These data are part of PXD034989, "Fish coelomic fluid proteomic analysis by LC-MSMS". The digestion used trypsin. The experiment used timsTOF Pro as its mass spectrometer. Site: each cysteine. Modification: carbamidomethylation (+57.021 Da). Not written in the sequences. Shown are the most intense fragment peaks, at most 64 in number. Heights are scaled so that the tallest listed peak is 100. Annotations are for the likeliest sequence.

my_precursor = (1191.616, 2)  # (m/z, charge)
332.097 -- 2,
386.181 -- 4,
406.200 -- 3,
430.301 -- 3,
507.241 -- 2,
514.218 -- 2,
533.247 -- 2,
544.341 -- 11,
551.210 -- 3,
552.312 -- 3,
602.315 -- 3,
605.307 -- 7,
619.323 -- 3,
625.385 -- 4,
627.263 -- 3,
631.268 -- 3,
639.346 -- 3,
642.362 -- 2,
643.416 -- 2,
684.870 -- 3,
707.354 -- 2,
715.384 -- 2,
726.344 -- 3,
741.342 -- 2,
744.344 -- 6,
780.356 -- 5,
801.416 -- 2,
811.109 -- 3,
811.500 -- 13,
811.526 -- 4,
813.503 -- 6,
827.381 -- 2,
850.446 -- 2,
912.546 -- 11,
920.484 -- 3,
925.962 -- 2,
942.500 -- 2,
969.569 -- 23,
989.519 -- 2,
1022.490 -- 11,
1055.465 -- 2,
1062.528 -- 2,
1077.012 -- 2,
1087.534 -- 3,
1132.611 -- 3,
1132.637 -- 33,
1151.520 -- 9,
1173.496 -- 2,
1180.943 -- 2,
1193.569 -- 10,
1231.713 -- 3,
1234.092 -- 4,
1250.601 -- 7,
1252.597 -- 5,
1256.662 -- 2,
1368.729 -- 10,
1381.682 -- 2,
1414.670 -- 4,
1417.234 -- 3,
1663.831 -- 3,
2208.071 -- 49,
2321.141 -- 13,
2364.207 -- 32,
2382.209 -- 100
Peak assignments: [(430.301, "y4"), (544.341, "y5 +N"), (643.416, "y6 +V"), (811.500, "y8 +PA"), (912.546, "y9 +T"), (969.569, "y10 +G"), (1132.637, "y11 +Y"), (1231.713, "y12 +V"), (406.200, "b3 +EYL"), (507.241, "b4 +T"), (780.356, "b6 +LC"), (1022.490, "b8 +EL"), (1151.520, "b9 +E"), (1250.601, "b10 +V"), (602.315, "b5-18"), (2382.209, "p"), (552.312, "int PAVNVA")]
Match: EYLTLCELEVYGTPAVNVALK (confidence 0.99)
Modified residues: only the fixed ones
Molecular formula: C108H172N24O34S
Calculated mass: 2381.2188 Da
Matched intensity: 50%
Residues whose order the peaks leave open: E1-L3, L5-C6, E7-L8, P14-A15, V18-K21
Another precursor seems to contribute: LDVGSNSAPTLTVLPPSSEELSSTTTATLTCLANK/3 at m/z 1192.60, with y5 605.307, b8 744.344, y8 920.484, b14 1368.729, y21 2208.071, y22 2321.141